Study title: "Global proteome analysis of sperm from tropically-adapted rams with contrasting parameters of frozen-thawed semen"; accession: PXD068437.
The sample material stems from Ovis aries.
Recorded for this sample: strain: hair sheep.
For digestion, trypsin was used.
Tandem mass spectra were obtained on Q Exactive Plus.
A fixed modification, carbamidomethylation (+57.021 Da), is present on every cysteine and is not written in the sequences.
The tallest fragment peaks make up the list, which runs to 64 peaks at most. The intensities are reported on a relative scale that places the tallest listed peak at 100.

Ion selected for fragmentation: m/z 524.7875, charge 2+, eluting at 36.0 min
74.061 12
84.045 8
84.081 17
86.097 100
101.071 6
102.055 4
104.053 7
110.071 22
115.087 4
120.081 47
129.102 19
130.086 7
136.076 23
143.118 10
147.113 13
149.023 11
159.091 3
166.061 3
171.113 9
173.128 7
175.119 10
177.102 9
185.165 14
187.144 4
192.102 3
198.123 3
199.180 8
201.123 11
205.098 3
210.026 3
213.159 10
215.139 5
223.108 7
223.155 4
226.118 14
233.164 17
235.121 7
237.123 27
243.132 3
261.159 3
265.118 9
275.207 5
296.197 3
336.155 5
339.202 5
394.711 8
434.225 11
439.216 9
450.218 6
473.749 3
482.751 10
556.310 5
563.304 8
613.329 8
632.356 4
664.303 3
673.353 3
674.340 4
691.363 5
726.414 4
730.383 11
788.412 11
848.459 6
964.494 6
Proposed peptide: FLPQLSTDK
Reliability: secure
Alternatives: none found
Mods: none
Monoisotopic mass: 1047.5601 Da
Mass error: +0.4 ppm
Share of listed intensity explained: 46%
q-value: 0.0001
Neutral mass: 1047.560 Da
Order not shown by the fragments: F1-L2, S6-D8
Ion assignments:
74.061,immonium T
84.045,immonium Q-NH3
84.081,immonium K-NH3
86.097,immonium L/I
101.071,immonium Q
120.081,immonium F
129.102,y1-H2O
130.086,y1-NH3
147.113,y1
233.164,a2
261.159,b2
339.202,LPQ internal
394.711,y7²⁺
450.218,y4
563.304,y5
673.353,y6-H2O
674.340,y6-NH3
691.363,y6
788.412,y7